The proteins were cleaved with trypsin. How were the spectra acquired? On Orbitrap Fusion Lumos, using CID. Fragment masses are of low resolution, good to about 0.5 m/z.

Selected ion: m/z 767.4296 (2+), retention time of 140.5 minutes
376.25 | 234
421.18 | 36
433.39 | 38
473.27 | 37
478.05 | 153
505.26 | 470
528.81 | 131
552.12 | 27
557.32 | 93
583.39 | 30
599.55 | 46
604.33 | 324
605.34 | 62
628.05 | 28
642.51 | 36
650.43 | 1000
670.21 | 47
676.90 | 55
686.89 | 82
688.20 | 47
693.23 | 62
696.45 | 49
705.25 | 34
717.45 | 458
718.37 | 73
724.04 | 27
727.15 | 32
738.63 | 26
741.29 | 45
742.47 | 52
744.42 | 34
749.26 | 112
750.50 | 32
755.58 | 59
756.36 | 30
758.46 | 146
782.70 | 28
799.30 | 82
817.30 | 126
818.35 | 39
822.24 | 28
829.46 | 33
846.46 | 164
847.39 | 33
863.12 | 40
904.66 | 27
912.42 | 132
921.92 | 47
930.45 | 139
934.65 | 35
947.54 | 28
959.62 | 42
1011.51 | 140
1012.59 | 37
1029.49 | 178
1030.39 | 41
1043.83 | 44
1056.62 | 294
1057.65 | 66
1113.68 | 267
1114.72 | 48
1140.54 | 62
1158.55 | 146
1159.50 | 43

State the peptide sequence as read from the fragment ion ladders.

Given a precursor m/z of 767.4296 and a charge of 2+, the neutral mass equals 1532.845 Da.

y-ion ladder, read starting at the C-terminus, from H2O plus a proton (19.018):
y1 376.25: +357.23 = K(+229.16)
y2 505.26: +129.01 = E
y3 604.33: +99.07 = V
y4 717.45: +113.12 = L/I
y5 846.46: +129.01 = E
y6 959.62: +113.16 = L/I
y7 1056.62: +97.00 = P
y8 1113.68: +57.06 = G
Last y ion to MH+: 420.17 = a stretch that the mass alone does not identify

Starting from a proton (1.007), the b series reads from the N-terminus:
b 421.18: +420.17 = a stretch that the mass alone does not identify
b 478.05: +56.87 = G
b 817.30: +339.25 = a stretch that the mass alone does not identify
b 930.45: +113.15 = L/I
b 1029.49: +99.04 = V
b 1158.55: +129.06 = E
From the final b ion to the whole peptide (MH+ minus water): 357.29 = K(+229.16)

Result: [gap 420.17]GPLELVEK(tmt), incomplete where a mass is shown. Read L as L or I.

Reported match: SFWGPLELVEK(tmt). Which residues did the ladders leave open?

420.17 = SFW (calculated 420.180)
The whole peptide comes to 1532.844 Da, against 1532.845 measured.

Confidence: 99%
Ion assignments: y9++ 650.43; y2+ 505.26; y4+ 717.45; y3+ 604.33; y7+ 1056.62; y8+ 1113.68; y1+ 376.25; b9+ 1029.49; y5+ 846.46; b4+ 478.05; parent-H2O++ 758.46; b10+ 1158.55; b9-H2O+ 1011.51; b8+ 930.45; b8-H2O+ 912.42; y7++ 528.81; b7+ 817.30; y8++ or b5-H2O+ 557.32; b7-H2O+ 799.30; y4+ iso1 718.37; y7+ iso1 1057.65; y3+ iso1 605.34; b10-H2O+ 1140.54; y8+ iso1 1114.72; b6-H2O+ 670.21; b10+ iso1 1159.50; y6+ 959.62; b9+ iso1 1030.39; b7+ iso1 818.35; b9-H2O+ iso1 1012.59; b3+ 421.18; y5-NH3+ 829.46; y5+ iso1 847.39